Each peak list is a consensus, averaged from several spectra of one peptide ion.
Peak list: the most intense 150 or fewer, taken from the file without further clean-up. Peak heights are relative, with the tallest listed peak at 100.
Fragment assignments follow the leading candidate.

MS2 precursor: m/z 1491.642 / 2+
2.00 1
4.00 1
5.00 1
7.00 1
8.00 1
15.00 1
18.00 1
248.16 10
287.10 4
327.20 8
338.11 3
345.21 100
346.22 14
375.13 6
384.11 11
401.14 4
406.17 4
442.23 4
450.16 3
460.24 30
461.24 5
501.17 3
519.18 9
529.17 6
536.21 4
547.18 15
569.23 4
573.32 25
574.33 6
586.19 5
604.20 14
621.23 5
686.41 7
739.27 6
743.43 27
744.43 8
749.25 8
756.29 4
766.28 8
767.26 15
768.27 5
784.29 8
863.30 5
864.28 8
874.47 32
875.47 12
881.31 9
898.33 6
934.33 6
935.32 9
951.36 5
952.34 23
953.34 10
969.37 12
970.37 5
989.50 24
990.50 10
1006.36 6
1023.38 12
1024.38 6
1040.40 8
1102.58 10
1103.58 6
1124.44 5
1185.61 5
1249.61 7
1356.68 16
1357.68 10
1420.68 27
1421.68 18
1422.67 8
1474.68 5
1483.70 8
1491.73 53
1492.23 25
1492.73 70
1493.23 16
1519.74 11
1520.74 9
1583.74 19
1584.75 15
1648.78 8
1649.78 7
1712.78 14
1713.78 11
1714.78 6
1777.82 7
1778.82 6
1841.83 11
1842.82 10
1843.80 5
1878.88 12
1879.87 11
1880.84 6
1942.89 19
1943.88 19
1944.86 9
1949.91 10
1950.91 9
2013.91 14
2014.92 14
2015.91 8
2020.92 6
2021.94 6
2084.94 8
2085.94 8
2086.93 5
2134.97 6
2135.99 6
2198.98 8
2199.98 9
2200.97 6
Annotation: 248.16 = y2+ +TK | 345.21 = y3+ +P | 460.24 = y4+ +D | 573.32 = y5+ +L | 686.41 = y6+ +I | 743.43 = y7+ +G | 874.47 = y8+ +M | 989.50 = y9+ +D | 1102.58 = y10+ +I | 1249.61 = y11+ +M(ox) | 1420.68 = y13+ +GN | 1583.74 = y14+ +Y | 1712.78 = y15+ +E | 1841.83 = y16+ +E | 1942.89 = y17+ +T | 2013.91 = y18+ +A | 2084.94 = y19+ +A | 2198.98 = y20+ +N | 287.10 = b4+ | 401.14 = b5+ +N | 621.23 = b7+ +YG | 784.29 = b8+ +Y | 898.33 = b9+ +N | 969.37 = b10+ +A | 1040.40 = b11+ +A | 327.20 = y3-H2O+ | 442.23 = y4-H2O+ | 1185.61 = y11-CH4SO+ | 1356.68 = y13-CH4SO+ | 1519.74 = y14-CH4SO+ | 1648.78 = y15-CH4SO+ | 1777.82 = y16-CH4SO+ | 1878.88 = y17-CH4SO+ | 1949.91 = y18-CH4SO+ | 2134.97 = y20-CH4SO+ | 384.11 = b5-NH3+ | 547.18 = b6-NH3+ | 604.20 = b7-NH3+ | 766.28 = b8-H2O+ | 767.26 = b8-NH3+ | 881.31 = b9-NH3+ | 951.36 = b10-H2O+ | 952.34 = b10-NH3+ | 1023.38 = b11-NH3+ | 1124.44 = b12-NH3+ | 756.29 = a8+ | 406.17 = internal-GYNA | 450.16 = internal-DGNY | 346.22 = y3+ isotope | 461.24 = y4+ isotope | 574.33 = y5+ isotope | 744.43 = y7+ isotope | 768.27 = b8-NH3+ isotope | 875.47 = y8+ isotope | 953.34 = b10-NH3+ isotope | 970.37 = b10+ isotope | 990.50 = y9+ isotope | 1024.38 = b11-NH3+ isotope | 1103.58 = y10+ isotope | 1357.68 = y13-CH4SO+ isotope | 1421.68 = y13+ isotope | 1422.67 = y13+ 2nd isotope | 1520.74 = y14-CH4SO+ isotope | 1584.75 = y14+ isotope | 1649.78 = y15-CH4SO+ isotope | 1713.78 = y15+ isotope | 1714.78 = y15+ 2nd isotope | 1778.82 = y16-CH4SO+ isotope | 1842.82 = y16+ isotope | 1843.80 = y16+ 2nd isotope | 1879.87 = y17-CH4SO+ isotope | 1880.84 = y17-CH4SO+ 2nd isotope | 1943.88 = y17+ isotope | 1944.86 = y17+ 2nd isotope | 1950.91 = y18-CH4SO+ isotope | 2014.92 = y18+ isotope | 2015.91 = y18+ 2nd isotope | 2085.94 = y19+ isotope | 2086.93 = y19+ 2nd isotope | 2135.99 = y20-CH4SO+ isotope | 2199.98 = y20+ isotope | 2200.97 = y20+ 2nd isotope
Leading candidate: GGDGNYGYNAATEEYGNM(ox)IDMGILDPTK
Match probability: 0.99
PTMs: oxidation on M18
Monoisotopic mass: 2981.2695 Da
Share of listed intensity explained: 78%
From protein: Chaperonin GroEL (groEL, P0A6F5)
Location: 471-498
Taxon: Escherichia coli

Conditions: The specimen is from Escherichia coli. Fragmentation | HCD.